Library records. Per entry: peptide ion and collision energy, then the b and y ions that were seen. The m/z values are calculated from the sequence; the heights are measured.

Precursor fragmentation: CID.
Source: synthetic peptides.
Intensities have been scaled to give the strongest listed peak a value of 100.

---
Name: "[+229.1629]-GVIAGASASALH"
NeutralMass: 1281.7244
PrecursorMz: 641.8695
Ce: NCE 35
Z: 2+
peaks:
  1127.662: 100.0  # b(11)
  1014.578: 33.0  # b(10)
  698.440: 22.0  # b(6)
  498.267: 19.0  # y(5)
  996.547: 19.0  # y(11)
  499.344: 18.0  # b(3)
  785.472: 15.0  # b(7)
  570.381: 13.0  # b(4)
  943.541: 12.0  # b(9)
  627.403: 10.0  # b(5)
  269.161: 9.0  # y(2)
  856.509: 9.0  # b(8)
  386.260: 6.0  # b(2)
  585.299: 6.0  # y(6)
  427.230: 5.0  # y(4)
  784.395: 5.0  # y(9)
  713.358: 4.0  # y(8)
  340.198: 3.0  # y(3)
  897.479: 3.0  # y(10)
  287.192: 2.0  # b(1)
  656.336: 1.0  # y(7)

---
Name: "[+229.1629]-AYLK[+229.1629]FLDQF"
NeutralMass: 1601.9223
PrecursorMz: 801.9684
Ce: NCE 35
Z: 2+
peaks:
  655.400: 100.0  # b(7)++
  719.429: 19.0  # b(8)++
  597.886: 9.0  # b(6)++
  541.344: 8.0  # b(5)++
  467.810: 5.0  # b(4)++
  1026.582: 4.0  # y(6)
  1302.729: 4.0  # y(8)
  464.271: 3.0  # b(2)
  1139.666: 3.0  # y(7)
  301.207: 2.0  # b(1)
  577.355: 2.0  # b(3)
  934.613: 2.0  # b(4)
  1309.792: 2.0  # b(7)
  1081.681: 1.0  # b(5)
  1194.765: 1.0  # b(6)

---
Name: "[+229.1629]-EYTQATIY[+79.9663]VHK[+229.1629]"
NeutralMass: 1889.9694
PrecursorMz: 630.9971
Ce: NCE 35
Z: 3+
peaks:
  513.335: 100.0  # y(2)
  376.276: 82.0  # y(1)
  428.220: 57.0  # y(4)++
  758.358: 44.0  # b(10)++
  484.762: 42.0  # y(5)++
  535.286: 37.0  # y(6)++
  855.433: 37.0  # y(4)
  612.403: 33.0  # y(3)
  822.419: 33.0  # b(5)
  923.467: 32.0  # b(6)
  257.171: 25.0  # y(2)++
  623.324: 25.0  # b(3)
  751.382: 21.0  # b(4)
  1036.551: 11.0  # b(7)
  522.276: 9.0  # b(2)
  766.889: 9.0  # y(10)++
  968.517: 9.0  # y(5)
  1378.649: 9.0  # b(9)
  570.804: 8.0  # y(7)++
  306.705: 7.0  # y(3)++
  359.213: 5.0  # b(1)
  685.358: 4.0  # y(9)++
  1279.581: 4.0  # b(8)
  1069.564: 2.0  # y(6)
  1140.602: 1.0  # y(7)

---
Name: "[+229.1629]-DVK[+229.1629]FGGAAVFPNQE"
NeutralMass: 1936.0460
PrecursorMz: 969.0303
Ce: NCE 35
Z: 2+
peaks:
  1450.846: 100.0  # b(10)
  725.927: 99.0  # b(10)++
  1303.777: 88.8  # b(9)
  652.392: 79.6  # b(9)++
  895.504: 70.4  # b(13)++
  487.215: 57.1  # y(4)
  634.283: 44.9  # y(5)
  602.858: 42.8  # b(8)++
  831.474: 29.6  # b(12)++
  1204.709: 26.5  # b(8)
  1133.672: 16.3  # b(7)
  567.340: 15.3  # b(7)++
  774.453: 15.3  # b(11)++
  948.592: 13.3  # b(4)
  801.523: 10.2  # b(3)
  733.352: 8.2  # y(6)
  932.447: 8.2  # y(9)
  444.266: 6.1  # b(2)
  804.389: 6.1  # y(7)
  1005.613: 6.1  # b(5)
  1062.635: 6.1  # b(6)
  345.197: 5.1  # b(1)
  390.162: 4.1  # y(3)
  1493.795: 4.1  # y(12)
  1547.899: 4.1  # b(11)
  1592.863: 4.1  # y(13)
  796.935: 3.1  # y(13)++
  875.426: 3.1  # y(8)
  989.469: 3.1  # y(10)
  1136.537: 2.0  # y(11)
  276.119: 1.0  # y(2)
  747.401: 1.0  # y(12)++
  1661.942: 1.0  # b(12)

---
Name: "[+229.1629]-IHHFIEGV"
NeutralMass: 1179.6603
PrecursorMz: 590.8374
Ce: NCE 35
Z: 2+
peaks:
  503.787: 100.0  # b(6)++
  532.298: 69.0  # b(7)++
  439.266: 48.0  # b(5)++
  382.724: 45.0  # b(4)++
  480.313: 17.0  # b(2)
  764.440: 17.0  # b(4)
  617.372: 14.0  # b(3)
  877.525: 11.0  # b(5)
  701.362: 9.0  # y(6)
  564.303: 6.0  # y(5)
  343.254: 4.0  # b(1)
  417.234: 4.0  # y(4)
  304.150: 3.0  # y(3)
  838.421: 3.0  # y(7)
  1006.567: 1.0  # b(6)

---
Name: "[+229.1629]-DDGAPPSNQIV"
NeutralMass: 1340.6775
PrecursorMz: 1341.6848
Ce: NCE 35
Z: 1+
peaks:
  754.409: 100.0  # y(7)
  1224.606: 48.0  # b(10)
  1111.522: 41.0  # b(9)
  588.283: 21.0  # b(4)
  460.224: 14.0  # b(2)
  983.463: 14.0  # b(8)
  560.304: 8.0  # y(5)
  685.335: 6.0  # b(5)
  517.246: 5.0  # b(3)
  869.420: 5.0  # b(7)
  882.468: 5.0  # y(9)
  657.357: 2.0  # y(6)
  997.495: 2.0  # y(10)
  825.446: 1.0  # y(8)

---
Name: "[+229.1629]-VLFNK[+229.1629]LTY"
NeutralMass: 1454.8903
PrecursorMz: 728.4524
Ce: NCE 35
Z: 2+
peaks:
  637.915: 100.0  # b(7)++
  587.392: 52.0  # b(6)++
  1127.666: 46.0  # y(7)
  530.850: 38.0  # b(5)++
  1014.582: 31.0  # y(6)
  329.239: 30.0  # b(1)
  442.323: 22.0  # b(2)
  867.514: 21.0  # y(5)
  589.391: 17.0  # b(3)
  753.471: 9.0  # y(4)
  703.434: 8.0  # b(4)
  1173.776: 1.0  # b(6)

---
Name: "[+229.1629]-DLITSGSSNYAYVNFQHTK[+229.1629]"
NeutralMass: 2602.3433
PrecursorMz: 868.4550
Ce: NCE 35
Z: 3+
peaks:
  614.382: 100.0  # y(3)
  1003.552: 93.4  # y(6)
  571.365: 76.3  # b(3)
  672.413: 65.8  # b(4)
  477.323: 64.5  # y(2)
  1104.573: 64.5  # b(9)
  376.276: 56.6  # y(1)
  1338.674: 55.3  # b(11)
  1102.621: 52.6  # y(7)
  742.441: 43.4  # y(4)
  759.445: 43.4  # b(5)
  1114.545: 36.9  # b(18)++
  889.509: 34.2  # y(5)
  458.281: 29.0  # b(2)
  1017.000: 29.0  # y(16)++
  1064.021: 29.0  # b(17)++
  502.280: 27.6  # y(6)++
  850.933: 27.6  # y(12)++
  345.197: 25.0  # b(1)
  816.466: 25.0  # b(6)
  1267.637: 25.0  # b(10)
  633.346: 23.7  # y(8)++
  750.396: 22.4  # y(10)++
  1501.737: 22.4  # b(12)
  894.449: 21.1  # y(13)++
  1130.084: 19.7  # y(18)++
  1265.684: 19.7  # y(8)
  1600.806: 19.7  # b(13)
  903.498: 18.4  # b(7)
  922.960: 15.8  # y(14)++
  445.258: 14.5  # y(5)++
  990.531: 14.5  # b(8)
  1336.721: 14.5  # y(9)
  551.814: 13.2  # y(7)++
  668.864: 11.8  # y(9)++
  1073.542: 11.8  # y(17)++
  966.476: 7.9  # y(15)++
  307.695: 5.3  # y(3)++
  371.724: 5.3  # y(4)++
  807.417: 5.3  # y(11)++
  1714.849: 5.3  # b(14)
  1989.976: 5.3  # b(16)
  1861.917: 3.9  # b(15)
  1499.784: 2.6  # y(10)

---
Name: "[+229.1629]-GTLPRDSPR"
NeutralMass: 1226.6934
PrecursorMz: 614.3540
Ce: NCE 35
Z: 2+
peaks:
  869.504: 100.0  # b(6)
  359.204: 75.0  # y(3)
  598.376: 17.0  # b(4)
  527.298: 15.0  # b(8)++
  501.323: 11.0  # b(3)
  1053.589: 11.0  # b(8)
  474.231: 9.0  # y(4)
  435.256: 8.0  # b(6)++
  175.119: 6.0  # y(1)
  478.772: 6.0  # b(7)++
  754.477: 6.0  # b(5)
  272.172: 5.0  # y(2)
  727.385: 4.0  # y(6)
  956.536: 4.0  # b(7)
  377.742: 3.0  # b(5)++
  471.262: 3.0  # y(8)++
  287.192: 2.0  # b(1)
  388.239: 2.0  # b(2)
  420.738: 2.0  # y(7)++
  840.469: 2.0  # y(7)
  315.670: 1.0  # y(5)++
  941.516: 1.0  # y(8)

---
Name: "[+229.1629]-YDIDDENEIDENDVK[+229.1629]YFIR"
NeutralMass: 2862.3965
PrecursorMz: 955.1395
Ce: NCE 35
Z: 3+
peaks:
  706.890: 100.0  # y(9)++
  851.398: 57.0  # b(5)
  1064.523: 56.0  # y(15)++
  1007.010: 52.0  # y(14)++
  736.371: 47.0  # b(4)
  527.834: 46.0  # y(6)++
  1178.579: 46.0  # y(17)++
  508.260: 37.0  # b(2)
  1451.638: 31.0  # b(10)
  820.946: 29.0  # y(11)++
  1345.150: 24.0  # b(18)++
  1223.526: 23.0  # b(8)
  642.369: 22.0  # y(8)++
  1236.092: 18.0  # y(18)++
  980.441: 17.0  # b(6)
  1054.661: 17.0  # y(6)
  1133.542: 16.0  # b(15)++
  1288.608: 16.0  # b(17)++
  1336.611: 16.0  # b(9)
  764.404: 13.0  # y(10)++
  1215.073: 13.0  # b(16)++
  942.489: 11.0  # y(13)++
  621.345: 10.0  # b(3)
  1809.750: 10.0  # b(13)
  598.335: 9.0  # y(4)
  1094.484: 9.0  # b(7)
  1169.688: 9.0  # y(7)
  1527.800: 9.0  # y(10)
  885.467: 8.0  # y(12)++
  1122.037: 8.0  # y(16)++
  1412.774: 8.0  # y(9)
  393.234: 7.0  # b(1)
  1283.731: 7.0  # y(8)
  585.348: 6.0  # y(7)++
  435.271: 5.0  # y(3)
  1580.680: 4.0  # b(11)
  478.300: 2.0  # y(5)++
  1640.885: 2.0  # y(11)
  1694.723: 2.0  # b(12)
  1908.818: 1.0  # b(14)

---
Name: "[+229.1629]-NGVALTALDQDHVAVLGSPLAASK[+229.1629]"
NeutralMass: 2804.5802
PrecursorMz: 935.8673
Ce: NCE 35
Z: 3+
peaks:
  867.473: 100.0  # b(15)++
  817.939: 85.0  # b(14)++
  959.572: 61.0  # y(8)
  732.886: 55.0  # b(12)++
  782.420: 51.0  # b(13)++
  815.519: 39.0  # y(6)
  1072.656: 36.0  # y(9)
  996.042: 27.0  # b(18)++
  1242.762: 27.0  # y(11)
  924.015: 20.0  # b(16)++
  902.551: 19.0  # y(7)
  1171.725: 15.0  # y(10)
  1136.629: 13.0  # b(21)++
  1084.620: 12.0  # b(9)
  1327.706: 11.0  # b(11)
  718.466: 10.0  # y(5)
  952.526: 10.0  # b(17)++
  1172.147: 10.0  # b(22)++
  534.345: 9.0  # y(3)
  739.948: 8.0  # y(13)++
  1153.650: 7.0  # y(21)++
  605.382: 6.0  # y(4)
  376.276: 5.0  # y(1)
  463.308: 5.0  # y(2)
  1101.110: 5.0  # b(20)++
  856.509: 4.0  # b(7)
  969.593: 4.0  # b(8)
  1215.663: 4.0  # b(23)++
  500.303: 3.0  # b(3)
  571.340: 3.0  # b(4)
  684.424: 3.0  # b(5)
  785.472: 3.0  # b(6)
  1212.679: 3.0  # b(10)
  1341.830: 3.0  # y(12)
  586.366: 2.0  # y(10)++
  797.462: 2.0  # y(14)++
  1044.568: 2.0  # b(19)++
  1061.589: 2.0  # y(19)++
  1231.694: 2.0  # y(23)++
  1464.764: 2.0  # b(12)
  1563.833: 2.0  # b(13)
  401.235: 1.0  # b(2)
  1011.065: 1.0  # y(18)++